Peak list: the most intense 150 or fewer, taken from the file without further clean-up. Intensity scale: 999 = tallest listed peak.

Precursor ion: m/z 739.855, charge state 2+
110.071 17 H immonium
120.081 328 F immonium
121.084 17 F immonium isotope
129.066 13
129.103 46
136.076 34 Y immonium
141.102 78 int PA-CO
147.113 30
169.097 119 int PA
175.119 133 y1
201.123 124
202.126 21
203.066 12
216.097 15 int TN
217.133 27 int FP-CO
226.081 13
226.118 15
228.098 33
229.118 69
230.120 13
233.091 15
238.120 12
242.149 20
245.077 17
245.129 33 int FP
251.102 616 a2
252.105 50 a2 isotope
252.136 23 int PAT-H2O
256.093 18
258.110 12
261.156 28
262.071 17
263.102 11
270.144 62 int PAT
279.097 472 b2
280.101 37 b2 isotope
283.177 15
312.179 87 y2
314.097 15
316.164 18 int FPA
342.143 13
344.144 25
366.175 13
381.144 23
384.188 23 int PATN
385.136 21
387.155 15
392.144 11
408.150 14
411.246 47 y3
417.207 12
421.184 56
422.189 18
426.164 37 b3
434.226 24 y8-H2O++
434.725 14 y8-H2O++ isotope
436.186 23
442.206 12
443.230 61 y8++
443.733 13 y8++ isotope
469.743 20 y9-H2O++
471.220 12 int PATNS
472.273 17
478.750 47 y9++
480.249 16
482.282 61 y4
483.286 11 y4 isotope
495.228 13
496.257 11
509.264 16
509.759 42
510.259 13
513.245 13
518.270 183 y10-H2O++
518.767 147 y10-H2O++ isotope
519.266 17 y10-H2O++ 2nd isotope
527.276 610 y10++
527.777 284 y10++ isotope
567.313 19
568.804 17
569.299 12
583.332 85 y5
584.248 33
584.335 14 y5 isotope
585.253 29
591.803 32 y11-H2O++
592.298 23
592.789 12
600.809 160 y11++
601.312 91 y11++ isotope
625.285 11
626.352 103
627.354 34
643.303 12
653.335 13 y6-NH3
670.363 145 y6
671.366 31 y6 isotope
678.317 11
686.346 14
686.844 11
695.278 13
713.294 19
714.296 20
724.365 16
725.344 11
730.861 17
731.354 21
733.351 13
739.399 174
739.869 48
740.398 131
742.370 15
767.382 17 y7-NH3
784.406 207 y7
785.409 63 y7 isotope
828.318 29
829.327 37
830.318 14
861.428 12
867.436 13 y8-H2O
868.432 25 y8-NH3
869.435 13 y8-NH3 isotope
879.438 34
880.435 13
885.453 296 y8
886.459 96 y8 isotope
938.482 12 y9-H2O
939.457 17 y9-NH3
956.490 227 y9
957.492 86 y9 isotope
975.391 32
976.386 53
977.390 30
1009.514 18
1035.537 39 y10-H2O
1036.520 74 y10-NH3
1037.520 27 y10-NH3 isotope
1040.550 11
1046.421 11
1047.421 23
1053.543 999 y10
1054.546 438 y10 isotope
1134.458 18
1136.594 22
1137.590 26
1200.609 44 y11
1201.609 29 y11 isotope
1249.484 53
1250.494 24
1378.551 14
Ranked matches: {"DYFPATNSTAVHR": 0.99}
Elemental formula: C65H95N19O21
Share of listed intensity explained: 76%
Neutral mass: 1477.695 Da

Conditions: Fragmentation | HCD. Sample: chemically synthesised peptides.